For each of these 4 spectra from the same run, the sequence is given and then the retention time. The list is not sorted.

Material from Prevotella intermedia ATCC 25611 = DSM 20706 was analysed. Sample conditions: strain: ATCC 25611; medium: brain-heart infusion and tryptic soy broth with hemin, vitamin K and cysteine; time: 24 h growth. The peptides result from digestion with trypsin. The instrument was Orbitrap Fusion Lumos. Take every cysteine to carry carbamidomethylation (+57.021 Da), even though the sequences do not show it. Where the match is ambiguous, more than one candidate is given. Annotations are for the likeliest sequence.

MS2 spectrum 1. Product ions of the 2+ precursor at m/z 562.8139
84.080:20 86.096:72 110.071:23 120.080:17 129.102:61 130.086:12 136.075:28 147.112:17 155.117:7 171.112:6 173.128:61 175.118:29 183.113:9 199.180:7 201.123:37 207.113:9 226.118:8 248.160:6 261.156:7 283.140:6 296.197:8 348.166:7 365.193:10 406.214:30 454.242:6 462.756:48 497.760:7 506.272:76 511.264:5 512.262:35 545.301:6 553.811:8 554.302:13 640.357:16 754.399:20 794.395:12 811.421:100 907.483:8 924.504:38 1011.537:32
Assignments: y1 +R 175.118, y2 +W(kyn) 365.193, y3 +F 512.262, y4 +K 640.357, y5 +N 754.399, y6 +G 811.421, y6^2 406.214, y7 +L 924.504, y7^2 462.756, y8 +S 1011.537, y8^2 506.272, b2 +LS 201.123, y2-NH3 348.166, y6-NH3 794.395, y7-NH3 907.483, y7-NH3^2 454.242, y8-NH3^2 497.760, b2-H2O 183.113, b3-H2O 296.197, a2 173.128, prec-H2O^2 553.811, prec-NH3^2 554.302, internal LG 171.112, immonium K-NH3 84.080, immonium L/I 86.096, immonium F 120.080
Likeliest peptide: LSLGNKFW(kyn)R (90%)
Recorded at 32.4 min

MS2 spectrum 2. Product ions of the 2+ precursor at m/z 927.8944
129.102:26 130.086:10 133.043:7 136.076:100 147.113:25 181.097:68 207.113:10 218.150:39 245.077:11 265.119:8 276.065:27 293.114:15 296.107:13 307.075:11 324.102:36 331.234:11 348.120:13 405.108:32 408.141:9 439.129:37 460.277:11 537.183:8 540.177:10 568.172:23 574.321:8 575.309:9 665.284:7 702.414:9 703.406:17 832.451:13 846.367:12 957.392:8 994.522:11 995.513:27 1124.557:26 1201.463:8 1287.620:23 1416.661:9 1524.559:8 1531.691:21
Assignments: y1 +K 147.113, y2 +A 218.150, y3 +I 331.234, y4 +E 460.277, y5 +N(deam) 575.309, y6 +K 703.406, y7 +E 832.451, y8 +Y 995.513, y9 +E 1124.557, y10 +Y 1287.620, y11 +E 1416.661, y12 +D 1531.691, y13^2 +C 846.367, b2 +YC 324.102, b3 +D 439.129, b4 +E 568.172, b11 1524.559, y1-H2O 129.102, y1-NH3 130.086, a2 296.107, a4 540.177, internal DE 245.077, internal EY-CO 265.119, internal CD 276.065, internal EY 293.114, internal CDE 405.108, internal DEY 408.141, internal DEYE 537.183, immonium C(cam) 133.043, immonium Y 136.076
Likeliest peptide: YCDEYEYEKN(deam)EIAK (98%)
Recorded at 28.5 min

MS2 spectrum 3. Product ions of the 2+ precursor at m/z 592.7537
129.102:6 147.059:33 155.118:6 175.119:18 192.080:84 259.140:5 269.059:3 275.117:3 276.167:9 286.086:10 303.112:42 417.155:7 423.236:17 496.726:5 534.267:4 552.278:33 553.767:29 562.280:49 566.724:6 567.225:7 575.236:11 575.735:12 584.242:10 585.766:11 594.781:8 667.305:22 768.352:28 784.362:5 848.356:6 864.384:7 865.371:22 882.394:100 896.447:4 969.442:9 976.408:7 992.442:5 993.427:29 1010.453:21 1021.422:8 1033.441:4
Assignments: y1 +R 175.119, y2 +T 276.167, y3 +F 423.236, y4 +E 552.278, y5 +D 667.305, y6 +T 768.352, y7 +N 882.394, y8 +Q 1010.453, b2 +(carb)-MQ 303.112, b3 +N 417.155, y2-NH3 259.140, y4-H2O 534.267, y7-H2O 864.384, y7-NH3 865.371, y8-H2O 992.442, y8-NH3 993.427, y8-H2O^2 496.726, b2-NH3 286.086, a1 147.059, a2 275.117, prec-NH3^2 584.242
Likeliest peptide: (carb)-MQNTDEFTR (85%); something unlisted (15%)
Recorded at 22.6 min

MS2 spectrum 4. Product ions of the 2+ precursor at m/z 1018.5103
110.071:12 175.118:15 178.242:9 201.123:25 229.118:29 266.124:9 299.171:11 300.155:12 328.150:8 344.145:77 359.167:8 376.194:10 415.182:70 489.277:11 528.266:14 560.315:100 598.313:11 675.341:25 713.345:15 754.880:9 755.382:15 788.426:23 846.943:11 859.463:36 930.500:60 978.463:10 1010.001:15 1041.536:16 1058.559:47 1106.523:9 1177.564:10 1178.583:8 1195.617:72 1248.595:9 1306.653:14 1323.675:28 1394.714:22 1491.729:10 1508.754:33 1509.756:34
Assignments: y1 +R 175.118, y3 +NS 376.194, y4 +L 489.277, y5 +A 560.315, y6 +D 675.341, y7 +L 788.426, y8 +A 859.463, y9 +A 930.500, y10 +Q 1058.559, y11 +H 1195.617, y11^2 598.313, y12 +Q 1323.675, y13 +A 1394.714, y14 +N 1508.754, y14^2 754.880, y16^2 +AI 846.943, b2 +DL 229.118, b3 +D 344.145, b4 +A 415.182, b5 +I 528.266, b7 +NA 713.345, b9 +QH 978.463, b10 +Q 1106.523, b11 +A 1177.564, b12 +A 1248.595, y3-NH3 359.167, y10-NH3 1041.536, y11-NH3 1178.583, y12-NH3 1306.653, y14-NH3 1491.729, a2 201.123, prec-NH3^2 1010.001, internal QH 266.124, internal AIN 299.171, internal LDA 300.155, immonium H 110.071, y14^2 isotope 755.382, y14 isotope 1509.756
Likeliest peptide: DLDAINAQHQAALDALNSR (99%)
Recorded at 39.0 min